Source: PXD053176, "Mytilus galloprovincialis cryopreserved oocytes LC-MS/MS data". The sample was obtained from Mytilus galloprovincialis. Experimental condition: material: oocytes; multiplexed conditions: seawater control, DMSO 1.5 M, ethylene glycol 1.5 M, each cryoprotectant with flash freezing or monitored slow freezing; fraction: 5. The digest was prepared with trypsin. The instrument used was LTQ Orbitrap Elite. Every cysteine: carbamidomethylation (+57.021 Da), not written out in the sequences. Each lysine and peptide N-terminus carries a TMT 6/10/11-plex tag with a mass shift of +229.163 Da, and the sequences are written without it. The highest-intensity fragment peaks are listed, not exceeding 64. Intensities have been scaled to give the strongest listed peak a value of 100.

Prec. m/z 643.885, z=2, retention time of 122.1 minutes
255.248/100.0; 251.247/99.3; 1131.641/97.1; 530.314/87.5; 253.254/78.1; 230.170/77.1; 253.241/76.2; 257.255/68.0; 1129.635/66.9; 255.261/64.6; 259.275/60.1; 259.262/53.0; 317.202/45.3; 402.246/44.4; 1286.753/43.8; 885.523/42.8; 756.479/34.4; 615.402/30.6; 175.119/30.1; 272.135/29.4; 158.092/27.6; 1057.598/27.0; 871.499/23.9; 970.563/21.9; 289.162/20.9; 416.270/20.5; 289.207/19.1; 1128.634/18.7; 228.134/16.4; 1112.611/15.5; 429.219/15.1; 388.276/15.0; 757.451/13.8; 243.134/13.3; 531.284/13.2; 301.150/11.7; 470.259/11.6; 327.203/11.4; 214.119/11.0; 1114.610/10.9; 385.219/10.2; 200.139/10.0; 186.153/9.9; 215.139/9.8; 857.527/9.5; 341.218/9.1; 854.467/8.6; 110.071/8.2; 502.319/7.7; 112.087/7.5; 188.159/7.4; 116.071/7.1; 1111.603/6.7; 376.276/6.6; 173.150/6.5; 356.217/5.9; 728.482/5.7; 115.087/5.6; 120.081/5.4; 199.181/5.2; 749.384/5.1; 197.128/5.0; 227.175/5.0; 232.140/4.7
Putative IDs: {"SVNLLEIGGR": "near certain, 99%"}
Elemental formula: C53[13C]4H100N15[15N]O17; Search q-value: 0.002; Peptide ends: one end was not made by the enzyme; Order taken from the database: none
Peak annotations:
y1 +R: 175.119
y2 +G: 232.140
y3 +G: 289.162
y4 +I: 402.246
y5 +E: 531.284
y7 +LL: 757.451
y8 +N: 871.499
y9 +V: 970.563
b1 +S: 317.202
b2 +V: 416.270
b3 +N: 530.314
b5 +LL: 756.479
b6 +E: 885.523
y1-NH3: 158.092
y3-NH3: 272.135
y4-NH3: 385.219
y8-NH3: 854.467
a1: 289.207
a2: 388.276
a3: 502.319
a5: 728.482
a6: 857.527
precursor: 1286.753
internal IGG: 228.134
internal VNL: 327.203
internal NLL: 341.218
internal LLE: 356.217
internal NLLE: 470.259
imm(R-NH3): 112.087
intact tag: 230.170